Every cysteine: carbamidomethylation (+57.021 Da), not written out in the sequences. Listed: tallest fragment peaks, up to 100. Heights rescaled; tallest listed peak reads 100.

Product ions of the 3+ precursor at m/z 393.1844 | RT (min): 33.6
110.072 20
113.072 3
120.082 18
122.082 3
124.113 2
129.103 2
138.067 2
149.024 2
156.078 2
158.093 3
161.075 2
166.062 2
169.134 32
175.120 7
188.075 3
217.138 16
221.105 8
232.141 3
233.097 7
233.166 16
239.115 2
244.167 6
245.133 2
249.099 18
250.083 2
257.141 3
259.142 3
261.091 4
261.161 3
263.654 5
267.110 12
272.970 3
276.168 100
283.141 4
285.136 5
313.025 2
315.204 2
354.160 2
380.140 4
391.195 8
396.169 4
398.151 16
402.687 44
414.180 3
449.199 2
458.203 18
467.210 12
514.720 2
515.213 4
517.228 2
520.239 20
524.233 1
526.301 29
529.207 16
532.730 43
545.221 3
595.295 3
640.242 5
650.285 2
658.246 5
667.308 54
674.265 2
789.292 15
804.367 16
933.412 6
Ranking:
#1 LMEHFEDTR, near certain, 99%
Monoisotopic mass: 1176.5234 Da; From protein: HAUS augmin-like complex subunit 7 (HAUS7, Q99871); Protein positions: 150-158; Measured neutral mass: 1176.531 Da; Order not shown by the fragments: none
Explained peaks: y2 at 276.168, y5 at 667.308, y6 2+ at 402.687, y8 2+ at 532.730, immonium H at 110.072, y4 at 520.239, immonium F at 120.082, y7-H2O 2+ at 458.203, int(EH-H2O) at 249.099, a2 at 217.138, int(HFED) at 529.207, int(MEH) at 398.151, y6 at 804.367, y7 2+ at 467.210, int(EH) at 267.110, y3 at 391.195, int(ME-CO) at 233.097, y1 at 175.120, y7 at 933.412, int(HF) at 285.136, int(MEH-H2O) at 380.140, int(EHF-H2O) at 396.169, int(ME) at 261.091, int(MEHF) at 545.221, int(HF-CO) at 257.141, int(EHF) at 414.180, y2-NH3 at 259.142, y1-NH3 at 158.093, int(EH-CO) at 239.115, b2 at 245.133, y5-NH3 at 650.285

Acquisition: Taxonomy: Homo sapiens. The data were collected using HCD fragmentation.